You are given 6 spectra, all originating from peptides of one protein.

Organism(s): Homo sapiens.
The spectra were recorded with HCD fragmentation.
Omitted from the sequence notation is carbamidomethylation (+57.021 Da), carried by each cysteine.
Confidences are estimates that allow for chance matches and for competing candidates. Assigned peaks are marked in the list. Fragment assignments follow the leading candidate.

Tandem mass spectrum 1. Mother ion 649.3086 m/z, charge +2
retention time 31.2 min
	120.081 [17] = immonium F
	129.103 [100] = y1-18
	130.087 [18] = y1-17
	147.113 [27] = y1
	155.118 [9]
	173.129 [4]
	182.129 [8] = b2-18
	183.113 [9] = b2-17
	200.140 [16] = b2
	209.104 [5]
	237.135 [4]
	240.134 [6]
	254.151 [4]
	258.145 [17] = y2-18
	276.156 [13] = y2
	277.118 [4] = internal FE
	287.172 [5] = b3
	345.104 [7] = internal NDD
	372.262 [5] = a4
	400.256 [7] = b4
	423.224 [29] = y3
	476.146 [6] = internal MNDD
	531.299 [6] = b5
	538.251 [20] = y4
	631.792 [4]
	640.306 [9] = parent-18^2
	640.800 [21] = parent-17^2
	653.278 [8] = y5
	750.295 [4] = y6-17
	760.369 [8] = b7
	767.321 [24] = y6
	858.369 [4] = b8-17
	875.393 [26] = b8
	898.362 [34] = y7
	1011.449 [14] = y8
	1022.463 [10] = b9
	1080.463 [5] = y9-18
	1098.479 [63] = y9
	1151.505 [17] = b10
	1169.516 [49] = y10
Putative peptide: KASLMNDDFEK
Probability correct: 0.99

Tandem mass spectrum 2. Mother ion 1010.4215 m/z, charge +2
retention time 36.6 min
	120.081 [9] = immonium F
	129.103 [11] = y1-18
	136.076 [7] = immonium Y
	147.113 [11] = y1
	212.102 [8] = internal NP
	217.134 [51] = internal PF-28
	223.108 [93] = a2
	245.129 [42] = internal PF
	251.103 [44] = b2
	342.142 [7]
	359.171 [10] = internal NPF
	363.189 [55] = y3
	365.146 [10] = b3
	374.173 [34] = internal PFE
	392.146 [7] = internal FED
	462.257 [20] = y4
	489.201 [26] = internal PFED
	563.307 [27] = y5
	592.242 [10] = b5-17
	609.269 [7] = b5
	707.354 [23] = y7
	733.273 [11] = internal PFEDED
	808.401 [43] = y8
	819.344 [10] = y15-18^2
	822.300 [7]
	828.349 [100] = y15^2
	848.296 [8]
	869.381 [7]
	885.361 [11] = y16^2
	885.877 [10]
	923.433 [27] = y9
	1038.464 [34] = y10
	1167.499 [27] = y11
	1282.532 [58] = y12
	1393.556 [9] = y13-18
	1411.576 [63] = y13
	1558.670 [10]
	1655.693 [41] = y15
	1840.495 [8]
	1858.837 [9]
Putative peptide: SYNPFEDEDDTGSTVSEK
Probability correct: 0.99

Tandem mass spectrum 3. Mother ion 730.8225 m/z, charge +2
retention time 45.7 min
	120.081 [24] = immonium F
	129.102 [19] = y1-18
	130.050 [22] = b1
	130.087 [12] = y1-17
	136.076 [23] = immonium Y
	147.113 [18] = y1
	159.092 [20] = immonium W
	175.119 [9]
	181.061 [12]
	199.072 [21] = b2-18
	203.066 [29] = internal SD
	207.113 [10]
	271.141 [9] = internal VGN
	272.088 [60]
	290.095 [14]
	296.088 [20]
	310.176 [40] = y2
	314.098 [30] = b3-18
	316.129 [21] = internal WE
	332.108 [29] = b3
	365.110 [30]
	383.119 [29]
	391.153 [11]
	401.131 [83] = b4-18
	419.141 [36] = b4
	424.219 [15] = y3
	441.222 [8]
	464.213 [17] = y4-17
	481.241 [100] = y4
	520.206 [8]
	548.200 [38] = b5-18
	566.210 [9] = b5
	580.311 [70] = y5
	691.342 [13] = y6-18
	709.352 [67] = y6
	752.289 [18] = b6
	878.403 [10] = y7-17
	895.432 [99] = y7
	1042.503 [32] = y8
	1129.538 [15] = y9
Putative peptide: [Acetyl]-SSDSFWEVGNYK
Probability correct: 0.99

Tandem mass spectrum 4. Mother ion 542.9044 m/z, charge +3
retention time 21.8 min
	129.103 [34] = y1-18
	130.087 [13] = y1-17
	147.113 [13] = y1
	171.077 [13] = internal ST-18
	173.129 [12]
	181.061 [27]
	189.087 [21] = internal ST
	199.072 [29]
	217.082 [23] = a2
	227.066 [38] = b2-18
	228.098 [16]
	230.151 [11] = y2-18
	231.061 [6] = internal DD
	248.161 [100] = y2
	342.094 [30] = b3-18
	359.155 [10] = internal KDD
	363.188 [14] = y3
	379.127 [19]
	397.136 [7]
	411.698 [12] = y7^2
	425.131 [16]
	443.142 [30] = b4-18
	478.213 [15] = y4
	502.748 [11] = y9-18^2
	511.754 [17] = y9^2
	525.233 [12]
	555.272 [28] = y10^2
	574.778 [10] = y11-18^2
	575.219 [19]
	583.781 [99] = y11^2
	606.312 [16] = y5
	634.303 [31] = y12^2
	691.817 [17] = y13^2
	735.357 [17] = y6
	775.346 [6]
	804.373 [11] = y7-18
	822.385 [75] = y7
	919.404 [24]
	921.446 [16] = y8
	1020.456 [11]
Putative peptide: EDDTGSTVSEKDDTK
Probability correct: 0.99

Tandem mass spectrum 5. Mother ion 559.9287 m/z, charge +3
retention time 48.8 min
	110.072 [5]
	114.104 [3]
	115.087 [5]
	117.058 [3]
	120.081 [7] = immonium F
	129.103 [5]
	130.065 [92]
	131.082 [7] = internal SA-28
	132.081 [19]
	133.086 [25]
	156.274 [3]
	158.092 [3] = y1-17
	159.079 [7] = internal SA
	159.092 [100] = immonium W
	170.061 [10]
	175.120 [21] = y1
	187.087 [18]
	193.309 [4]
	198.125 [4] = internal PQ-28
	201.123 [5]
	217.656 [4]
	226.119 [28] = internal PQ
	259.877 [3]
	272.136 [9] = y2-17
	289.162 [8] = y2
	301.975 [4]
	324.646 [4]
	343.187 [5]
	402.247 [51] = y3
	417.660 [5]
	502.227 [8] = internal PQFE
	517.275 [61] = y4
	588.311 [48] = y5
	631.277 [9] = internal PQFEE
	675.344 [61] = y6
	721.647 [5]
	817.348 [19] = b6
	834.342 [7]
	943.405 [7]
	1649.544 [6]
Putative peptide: WPQFEEWSADLNR
Probability correct: 0.99

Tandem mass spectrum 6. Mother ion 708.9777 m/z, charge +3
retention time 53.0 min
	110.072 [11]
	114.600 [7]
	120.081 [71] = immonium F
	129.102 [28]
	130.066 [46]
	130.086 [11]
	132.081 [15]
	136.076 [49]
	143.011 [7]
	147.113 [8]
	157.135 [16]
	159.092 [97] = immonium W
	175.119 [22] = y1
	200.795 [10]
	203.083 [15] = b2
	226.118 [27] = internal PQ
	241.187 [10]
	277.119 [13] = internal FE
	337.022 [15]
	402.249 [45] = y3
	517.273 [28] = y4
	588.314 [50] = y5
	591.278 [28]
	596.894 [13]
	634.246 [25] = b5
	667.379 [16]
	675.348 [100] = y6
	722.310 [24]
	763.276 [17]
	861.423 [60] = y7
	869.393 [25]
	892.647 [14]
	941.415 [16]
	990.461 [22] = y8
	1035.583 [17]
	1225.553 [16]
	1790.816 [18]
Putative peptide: MAMNWPQFEEWSADLNR
Probability correct: 0.99

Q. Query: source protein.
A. Protein kinase C and casein kinase substrate in neurons protein 2 (PACSIN2, Q9UNF0).

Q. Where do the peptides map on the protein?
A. SSDSFWEVGNYK (14-25), KASLMNDDFEK (101-111), MAMNWPQFEEWSADLNR (294-310), WPQFEEWSADLNR (298-310), SYNPFEDEDDTGSTVSEK (360-377), EDDTGSTVSEKDDTK (367-381).

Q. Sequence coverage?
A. 13% of the protein: 62 of 486 residues.